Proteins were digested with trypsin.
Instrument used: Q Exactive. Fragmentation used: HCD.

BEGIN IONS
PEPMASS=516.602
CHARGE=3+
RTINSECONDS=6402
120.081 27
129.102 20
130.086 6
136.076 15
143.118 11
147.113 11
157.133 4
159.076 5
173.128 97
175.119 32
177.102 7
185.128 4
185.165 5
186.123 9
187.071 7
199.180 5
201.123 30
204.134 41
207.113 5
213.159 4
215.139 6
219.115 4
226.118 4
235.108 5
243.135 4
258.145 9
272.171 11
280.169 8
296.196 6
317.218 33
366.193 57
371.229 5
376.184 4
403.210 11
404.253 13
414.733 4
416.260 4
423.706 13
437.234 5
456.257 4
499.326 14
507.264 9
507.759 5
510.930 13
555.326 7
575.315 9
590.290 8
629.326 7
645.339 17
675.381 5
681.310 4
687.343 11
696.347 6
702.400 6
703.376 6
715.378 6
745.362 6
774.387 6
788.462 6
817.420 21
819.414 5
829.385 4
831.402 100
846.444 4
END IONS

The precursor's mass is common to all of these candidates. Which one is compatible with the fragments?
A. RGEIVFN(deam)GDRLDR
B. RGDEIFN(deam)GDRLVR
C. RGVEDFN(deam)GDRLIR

Candidate A: RGEIVFN(deam)GDRLDR. Matches (b and y ions) = 9 for A, 3 for B and 3 for C.

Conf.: high
Interpreted peaks:
366.193 y6++
175.119 y1
120.081 imm. F
817.420 b7
423.706 y7++
510.930 precursor-NH3+++
687.343 b12++
280.169 y4++
555.326 b5
696.347 y12++
456.257 b4
829.385 y7-NH3